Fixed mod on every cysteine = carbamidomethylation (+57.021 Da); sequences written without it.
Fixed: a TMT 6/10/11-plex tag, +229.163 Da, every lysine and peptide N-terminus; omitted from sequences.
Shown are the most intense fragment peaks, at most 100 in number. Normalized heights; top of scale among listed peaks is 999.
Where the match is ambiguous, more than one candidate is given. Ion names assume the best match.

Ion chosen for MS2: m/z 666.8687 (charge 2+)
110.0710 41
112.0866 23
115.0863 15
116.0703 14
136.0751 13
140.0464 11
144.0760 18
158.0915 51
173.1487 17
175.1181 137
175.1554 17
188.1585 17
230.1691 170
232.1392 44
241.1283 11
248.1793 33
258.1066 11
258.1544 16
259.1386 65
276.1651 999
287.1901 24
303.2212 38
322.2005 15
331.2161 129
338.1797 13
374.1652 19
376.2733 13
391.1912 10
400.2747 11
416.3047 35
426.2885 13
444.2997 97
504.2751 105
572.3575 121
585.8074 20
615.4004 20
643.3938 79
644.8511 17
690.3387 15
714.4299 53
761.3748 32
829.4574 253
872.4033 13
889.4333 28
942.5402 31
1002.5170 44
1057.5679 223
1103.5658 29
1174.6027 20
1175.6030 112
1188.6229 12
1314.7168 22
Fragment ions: imm. R-NH3 = 112.09; y1-NH3 = 158.09; y1 = 175.12; tag ion = 230.17; int(AAD) = 258.11; y2-H2O = 258.15; y2-NH3 = 259.14; y2 = 276.17; a1 = 303.22; b1 = 331.22; y3-NH3 = 374.17; y3 = 391.19; a2 = 416.30; b2-H2O = 426.29; b2 = 444.30; y4 = 504.28; b3 = 572.36; a4 = 615.40; b4 = 643.39; y6 = 690.34; b5 = 714.43; y7 = 761.37; b6 = 829.46; y8-NH3 = 872.40; y8 = 889.43; b7 = 942.54; y9 = 1002.52; b8 = 1057.57
Call: TIQAADIDTR
P(correct): 99%
Modified residues: only the fixed ones
Chemical formula: C53[13C]4H98N15[15N]O20
Monoisotopic mass: 1331.7248 Da
Precursor mass error: -1.5 ppm
Matched intensity: 84%
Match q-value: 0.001
From protein: Uncharacterized protein (NEMVEDRAFT_v1g186733, A7S7W1)
Protein positions: 285-294
Organism: Nematostella vectensis

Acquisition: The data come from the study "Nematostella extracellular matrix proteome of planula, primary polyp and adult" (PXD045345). Sampled organism(s): Nematostella vectensis. Recorded for this sample: material: decellularized mesoglea (extracellular matrix). The peptides result from digestion with trypsin. MS used: Q Exactive.